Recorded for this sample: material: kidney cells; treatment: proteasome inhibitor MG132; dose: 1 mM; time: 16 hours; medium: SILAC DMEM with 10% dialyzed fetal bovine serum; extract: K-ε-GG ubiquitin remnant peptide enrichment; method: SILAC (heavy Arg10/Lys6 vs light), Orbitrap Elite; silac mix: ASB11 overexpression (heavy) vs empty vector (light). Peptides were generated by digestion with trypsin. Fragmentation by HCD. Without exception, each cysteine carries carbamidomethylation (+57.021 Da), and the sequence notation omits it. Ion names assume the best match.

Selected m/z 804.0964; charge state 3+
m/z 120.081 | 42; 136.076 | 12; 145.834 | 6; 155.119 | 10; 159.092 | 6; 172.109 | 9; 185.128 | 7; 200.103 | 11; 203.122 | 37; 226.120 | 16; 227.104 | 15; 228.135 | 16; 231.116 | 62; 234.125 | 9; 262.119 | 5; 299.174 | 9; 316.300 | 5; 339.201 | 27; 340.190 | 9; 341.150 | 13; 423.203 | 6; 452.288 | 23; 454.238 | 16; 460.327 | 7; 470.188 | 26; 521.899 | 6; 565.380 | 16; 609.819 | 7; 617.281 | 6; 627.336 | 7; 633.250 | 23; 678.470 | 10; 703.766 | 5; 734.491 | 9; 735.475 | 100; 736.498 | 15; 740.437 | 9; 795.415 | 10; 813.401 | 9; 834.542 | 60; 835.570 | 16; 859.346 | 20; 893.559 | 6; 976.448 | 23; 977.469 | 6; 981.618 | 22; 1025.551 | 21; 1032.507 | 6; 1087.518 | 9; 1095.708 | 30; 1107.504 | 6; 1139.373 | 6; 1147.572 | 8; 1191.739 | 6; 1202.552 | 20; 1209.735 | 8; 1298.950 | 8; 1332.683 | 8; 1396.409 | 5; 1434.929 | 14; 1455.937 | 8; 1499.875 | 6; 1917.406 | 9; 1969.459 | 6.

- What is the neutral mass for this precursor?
  Neutral mass: 2409.267 Da; formula: (m/z − 1.00728) × 3.

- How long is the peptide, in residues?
  Peptide length = 21 residues.

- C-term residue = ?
  Arginine, symbol R.

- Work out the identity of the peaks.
  y1 +R[Label:13C(6)15N(4)] (185.128), y3 +GP (339.201), y4 +I (452.288), y5 +L (565.380), y6 +L (678.470), y7 +G (735.475), y8 +V (834.542), y9 +F (981.618), b2 +VM (231.116), b7 (813.401), b8 +Y (976.448), b10 +PE (1202.552), y11-NH3 (1191.739), y18-NH3(2+) (1025.551), y20-NH3(2+) (1147.572), a2 (203.122), PQ internal (226.120), PE internal (227.104), IN internal (228.135), NF-CO internal (234.125), NF internal (262.119), PEI internal (340.190), PQD internal (341.150), IPQD internal (454.238), PQDE internal (470.188), PQDEY internal (633.250), immonium F (120.081), immonium Y (136.076)

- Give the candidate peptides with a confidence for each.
  VMIPQDEYPEINFVGLLIGPR[Label:13C(6)15N(4)], 0.99

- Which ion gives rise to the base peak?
  Peak m/z 735.475 -> y7: the last 7 residues (GLLIGPR), charge 1+.